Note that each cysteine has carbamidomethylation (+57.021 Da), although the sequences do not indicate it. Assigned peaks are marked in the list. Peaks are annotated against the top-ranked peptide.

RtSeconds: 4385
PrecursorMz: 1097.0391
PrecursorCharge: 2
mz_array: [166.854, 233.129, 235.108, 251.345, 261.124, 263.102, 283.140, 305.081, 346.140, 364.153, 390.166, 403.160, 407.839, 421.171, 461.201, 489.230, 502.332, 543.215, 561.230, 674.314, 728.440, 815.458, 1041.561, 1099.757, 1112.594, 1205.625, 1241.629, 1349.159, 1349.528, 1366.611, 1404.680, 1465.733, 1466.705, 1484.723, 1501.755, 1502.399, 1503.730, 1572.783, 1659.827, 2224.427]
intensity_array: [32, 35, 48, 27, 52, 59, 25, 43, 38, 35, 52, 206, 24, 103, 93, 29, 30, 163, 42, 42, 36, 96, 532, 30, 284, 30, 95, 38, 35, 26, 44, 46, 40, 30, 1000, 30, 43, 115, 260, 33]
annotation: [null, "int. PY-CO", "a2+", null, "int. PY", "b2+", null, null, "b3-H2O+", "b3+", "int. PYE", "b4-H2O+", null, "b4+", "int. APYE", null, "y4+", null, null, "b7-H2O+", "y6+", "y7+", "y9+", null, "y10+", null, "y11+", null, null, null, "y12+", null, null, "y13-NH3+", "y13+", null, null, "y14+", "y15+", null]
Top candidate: DFTGISAPYEAPESPEITIR
How sure: firm, 99%
Alternatives: -
Molecular formula: C98H149N23O34
Precursor error: -0.0 ppm
Explained intensity: 82%
Cleavages seen: 13 of 19
From protein: Adenylyl-sulfate kinase (SMACR_08456, A0A8S8ZC33)
Precursor neutral mass: 2192.064 Da
Residues the ladder does not order: D1-F2, P12-E13, P15-E16, I17-R20

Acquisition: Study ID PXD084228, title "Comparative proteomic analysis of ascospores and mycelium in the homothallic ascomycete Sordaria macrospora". The sample derives from Sordaria macrospora. The sample: genotype: wild type; medium: SWG medium. Peptides were generated by digestion with trypsin. The peptide ions were fragmented by HCD; the mass spectrometer was Q Exactive HF.